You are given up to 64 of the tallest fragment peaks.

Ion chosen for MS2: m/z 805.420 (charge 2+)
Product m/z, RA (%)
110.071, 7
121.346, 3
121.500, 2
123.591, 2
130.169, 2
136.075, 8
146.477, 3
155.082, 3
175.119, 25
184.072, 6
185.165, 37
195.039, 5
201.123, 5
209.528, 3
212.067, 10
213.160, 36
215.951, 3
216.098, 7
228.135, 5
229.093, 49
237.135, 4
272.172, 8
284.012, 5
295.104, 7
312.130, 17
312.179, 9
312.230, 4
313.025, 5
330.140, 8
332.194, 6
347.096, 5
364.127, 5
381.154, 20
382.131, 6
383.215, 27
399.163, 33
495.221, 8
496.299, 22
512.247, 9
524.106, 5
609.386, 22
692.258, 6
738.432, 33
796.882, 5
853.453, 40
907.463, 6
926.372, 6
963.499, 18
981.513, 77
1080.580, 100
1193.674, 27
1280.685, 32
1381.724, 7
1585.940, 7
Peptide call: NNTSIVQDEILAHR
P(correct): 0.99
Mods: none
Molecular formula: C67H112N22O24
Theoretical neutral mass: 1608.8220 Da
Backbone bonds with an ion: 12 of 13
Observed mass: 1608.825 Da
Residues whose order the peaks leave open: none
Ion assignments: 175.119 y1, 312.179 y2, 383.215 y3, 496.299 y4, 609.386 y5, 738.432 y6, 853.453 y7, 981.513 y8, 1080.580 y9, 1193.674 y10, 1280.685 y11, 1381.724 y12, 229.093 b2, 330.140 b3, 963.499 y8-18, 212.067 b2-17, 312.130 b3-18, 399.163 b4-18, 512.247 b5-18, 185.165 internal IV-28, 201.123 internal SI, 213.160 internal IV, 216.098 internal NT, 228.135 internal VQ, 110.071 immonium H

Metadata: The material is from Homo sapiens. Peptide fragmentation: HCD.